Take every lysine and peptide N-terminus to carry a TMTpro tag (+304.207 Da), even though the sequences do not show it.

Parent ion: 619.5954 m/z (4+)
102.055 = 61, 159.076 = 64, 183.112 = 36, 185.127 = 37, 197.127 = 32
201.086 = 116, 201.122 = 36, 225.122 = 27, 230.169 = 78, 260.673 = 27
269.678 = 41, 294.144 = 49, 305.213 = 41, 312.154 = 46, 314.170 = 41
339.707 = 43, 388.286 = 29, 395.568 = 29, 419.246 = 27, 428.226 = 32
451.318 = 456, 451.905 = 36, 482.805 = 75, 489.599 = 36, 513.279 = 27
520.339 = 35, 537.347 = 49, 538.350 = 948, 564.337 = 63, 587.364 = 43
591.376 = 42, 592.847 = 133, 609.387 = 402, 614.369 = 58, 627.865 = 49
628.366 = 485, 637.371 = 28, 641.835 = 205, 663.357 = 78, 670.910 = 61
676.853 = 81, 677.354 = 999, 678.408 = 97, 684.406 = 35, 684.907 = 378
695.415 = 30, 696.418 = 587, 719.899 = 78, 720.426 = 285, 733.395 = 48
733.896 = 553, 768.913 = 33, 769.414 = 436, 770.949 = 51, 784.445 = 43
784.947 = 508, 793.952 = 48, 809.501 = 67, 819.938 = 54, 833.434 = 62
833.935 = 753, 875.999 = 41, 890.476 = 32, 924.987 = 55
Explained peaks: y1 451.318, y2 538.350, y2++ 269.678, y3 609.387, y4 696.418, y5 809.501, b6++ 641.835, b7++ 677.354, b8++ 733.896, b9++ 769.414, b10++ 833.935, b11++ 890.476, y2-H2O 520.339, y2-H2O++ 260.673, y3-H2O 591.376, y4-H2O 678.408, y4-H2O++ 339.707, b4-H3PO4++ 482.805, b5-H3PO4++ 564.337, b6-H3PO4++ 592.847, b7-H3PO4++ 628.366, b8-H3PO4++ 684.907, b9-H3PO4++ 720.426, b10-H3PO4++ 784.947, b12-H2O++ 924.987, int(TG) 159.076, int(IS-H2O) 183.112, int(AL) 185.127, int(AE) 201.086, int(IS) 201.122, int(LAE) 314.170, imm. E 102.055, whole tag 305.213
Peptide candidates:
- KTGS(+79.97)YGALAEISASK [fair, 75%]
- KT(+79.97)GSYGALAEISASK [speculative, 20%]
Same sequence; the site is what is uncertain.

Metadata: Sample conditions: fraction: 7. Protease for the digest: trypsin. The peptide ions were fragmented by HCD.